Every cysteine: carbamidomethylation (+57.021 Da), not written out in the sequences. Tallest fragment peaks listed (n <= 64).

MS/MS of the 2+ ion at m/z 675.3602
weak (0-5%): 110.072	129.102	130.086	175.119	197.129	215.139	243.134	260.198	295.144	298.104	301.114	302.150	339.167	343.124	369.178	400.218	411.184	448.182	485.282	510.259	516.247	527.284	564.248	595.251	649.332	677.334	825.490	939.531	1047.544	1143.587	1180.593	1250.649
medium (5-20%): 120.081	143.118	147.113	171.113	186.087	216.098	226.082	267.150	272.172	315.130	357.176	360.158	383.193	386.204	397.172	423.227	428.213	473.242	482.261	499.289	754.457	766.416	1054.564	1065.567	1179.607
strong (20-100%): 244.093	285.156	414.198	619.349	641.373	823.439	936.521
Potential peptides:
1. VANEIGFPVM[Dioxidation]IK (90%)
Formula: C61H100N14O18S
Precursor error: -0.2 ppm
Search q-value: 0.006
Observed mass: 1348.706 Da
Stretches of unproven order: P8-V9
Marked peaks: y1 +K at 147.113, y2 +I at 260.198, y3 +M[Dioxidation] at 423.227, y5 +PV at 619.349, y6 +F at 766.416, y7 +G at 823.439, y8 +I at 936.521, y9 +E at 1065.567, y10 +N at 1179.607, y11 +A at 1250.649, b2 +VA at 171.113, b3 +N at 285.156, b4 +E at 414.198, b5 +I at 527.284, y1-H2O at 129.102, y1-NH3 at 130.086, b4-NH3 at 397.172, b5-NH3 at 510.259, a2 at 143.118, a4 at 386.204, a5 at 499.289, int AN at 186.087, int PV at 197.129, int EI-CO at 215.139, int NE-CO at 216.098, int NE-H2O at 226.082, int EI at 243.134, int NE at 244.093, int GFP at 302.150, int ANE at 315.130, int NEI-H2O at 339.167, int NEI at 357.176, int PVM[Dioxidation] at 360.158, int ANEI at 428.213, int PVM[Dioxidation]I at 473.242, imm. F at 120.081

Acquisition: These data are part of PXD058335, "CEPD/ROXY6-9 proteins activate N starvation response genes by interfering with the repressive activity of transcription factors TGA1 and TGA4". Organism: Arabidopsis thaliana. Sample conditions: strain: Col-0; material: root; treatment: biotin 150 µM, 1 h; extract: streptavidin pull-down of biotinylated proteins. Protein cleavage by trypsin. Measurements were performed with Q Exactive HF as the instrument. Fragment peaks have been charge-reduced to 1+ wherever their charge could be determined.